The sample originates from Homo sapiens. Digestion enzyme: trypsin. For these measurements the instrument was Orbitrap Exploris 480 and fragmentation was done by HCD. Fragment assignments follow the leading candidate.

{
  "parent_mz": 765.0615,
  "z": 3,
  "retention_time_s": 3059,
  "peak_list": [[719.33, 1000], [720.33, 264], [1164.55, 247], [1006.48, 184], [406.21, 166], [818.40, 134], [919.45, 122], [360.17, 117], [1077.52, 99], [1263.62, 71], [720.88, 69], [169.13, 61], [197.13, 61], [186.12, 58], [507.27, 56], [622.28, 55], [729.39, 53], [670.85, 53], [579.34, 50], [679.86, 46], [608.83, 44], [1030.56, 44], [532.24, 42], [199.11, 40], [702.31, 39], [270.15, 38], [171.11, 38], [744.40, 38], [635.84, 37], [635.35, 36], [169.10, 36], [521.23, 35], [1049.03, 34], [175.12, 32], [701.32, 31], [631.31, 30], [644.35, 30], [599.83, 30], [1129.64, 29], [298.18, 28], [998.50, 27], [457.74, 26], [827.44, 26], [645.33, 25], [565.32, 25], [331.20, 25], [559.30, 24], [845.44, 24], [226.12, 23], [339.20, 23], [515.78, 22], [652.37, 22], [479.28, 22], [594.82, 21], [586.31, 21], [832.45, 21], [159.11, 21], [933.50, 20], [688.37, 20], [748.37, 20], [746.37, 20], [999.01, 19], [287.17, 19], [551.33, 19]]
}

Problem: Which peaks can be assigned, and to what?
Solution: 175.12: y1; 406.21: y4; 521.23: y5; 622.28: y6; 719.33: y7; 360.17: y7(2+); 818.40: y8; 919.45: y9; 1006.48: y10; 1077.52: y11; 1164.55: y12; 1263.62: y13; 998.50: y19(2+); 1049.03: y20(2+); 197.13: b2; 298.18: b3; 532.24: b5; 631.31: b6; 744.40: b7; 845.44: b8; 1030.56: b9; 515.78: b9(2+); 565.32: b10(2+); 608.83: b11(2+); 644.35: b12(2+); 701.32: y7-H2O; 702.31: y7-NH3; 827.44: b8-H2O; 507.27: b9-NH3(2+); 599.83: b11-H2O(2+); 635.35: b12-H2O(2+); 635.84: b12-NH3(2+); 729.39: b14-H2O(2+); 169.13: a2; 171.11: int(PT-CO); 199.11: int(PT); 287.17: int(TK[Carbamidomethyl]); 645.33: int(PTSM[Oxidation]VL)

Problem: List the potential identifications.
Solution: VPTSM[Oxidation]VLTK[Carbamidomethyl]VSASTVPTDGSSR
Reliability: highly likely, 90%
Alternatives: nothing close

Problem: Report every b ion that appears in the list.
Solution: b2, b3, b5, b6, b7, b8, b9, b10, b11 and b12.

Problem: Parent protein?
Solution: Mitochondrial antiviral-signaling protein (MAVS, Q7Z434), residues 363 to 384.

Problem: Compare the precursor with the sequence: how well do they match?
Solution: Theoretical m/z = 765.0617, thus error = -0.2 ppm.

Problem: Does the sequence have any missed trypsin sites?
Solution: No.